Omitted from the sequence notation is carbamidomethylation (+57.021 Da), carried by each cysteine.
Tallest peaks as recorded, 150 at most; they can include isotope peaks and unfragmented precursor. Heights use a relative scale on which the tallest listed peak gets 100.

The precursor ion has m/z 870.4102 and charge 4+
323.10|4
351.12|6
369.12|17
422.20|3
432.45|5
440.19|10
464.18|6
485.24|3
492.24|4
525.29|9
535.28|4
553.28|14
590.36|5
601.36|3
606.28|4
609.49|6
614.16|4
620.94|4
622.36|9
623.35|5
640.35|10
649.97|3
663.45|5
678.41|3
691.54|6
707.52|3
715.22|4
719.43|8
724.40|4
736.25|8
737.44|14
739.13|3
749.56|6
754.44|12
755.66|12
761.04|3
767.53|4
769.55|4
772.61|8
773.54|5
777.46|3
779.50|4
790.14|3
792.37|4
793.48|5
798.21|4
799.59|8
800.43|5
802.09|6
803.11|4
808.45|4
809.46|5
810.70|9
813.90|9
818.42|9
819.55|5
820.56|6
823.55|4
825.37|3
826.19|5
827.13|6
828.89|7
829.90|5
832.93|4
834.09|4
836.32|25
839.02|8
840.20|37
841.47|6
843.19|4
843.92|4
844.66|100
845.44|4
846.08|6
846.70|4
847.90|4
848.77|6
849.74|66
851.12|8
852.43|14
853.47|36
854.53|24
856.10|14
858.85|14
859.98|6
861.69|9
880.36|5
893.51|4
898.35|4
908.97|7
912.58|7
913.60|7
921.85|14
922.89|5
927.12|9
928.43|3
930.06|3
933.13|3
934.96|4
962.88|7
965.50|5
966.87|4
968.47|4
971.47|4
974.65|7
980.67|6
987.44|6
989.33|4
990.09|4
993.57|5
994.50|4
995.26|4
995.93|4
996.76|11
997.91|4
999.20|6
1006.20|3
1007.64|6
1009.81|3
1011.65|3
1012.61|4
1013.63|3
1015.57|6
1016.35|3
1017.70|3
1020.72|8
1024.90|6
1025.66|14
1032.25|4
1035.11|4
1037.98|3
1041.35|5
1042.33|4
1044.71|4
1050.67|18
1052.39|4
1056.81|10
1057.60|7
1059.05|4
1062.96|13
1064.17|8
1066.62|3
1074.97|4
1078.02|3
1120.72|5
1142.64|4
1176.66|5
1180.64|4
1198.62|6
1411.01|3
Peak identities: nothing assigned
Top candidate: not identified
Precursor neutral mass: 3477.612 Da

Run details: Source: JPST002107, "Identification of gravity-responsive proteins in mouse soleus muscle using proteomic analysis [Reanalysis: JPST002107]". Sample origin: Mus musculus. Sample conditions: strain: C57BL/6J; material: soleus muscle; treatment: hypergravity. Proteins were proteolysed with trypsin. Spectrometer: LTQ Orbitrap Elite. MS2 resolution: low (0.5 m/z tolerance).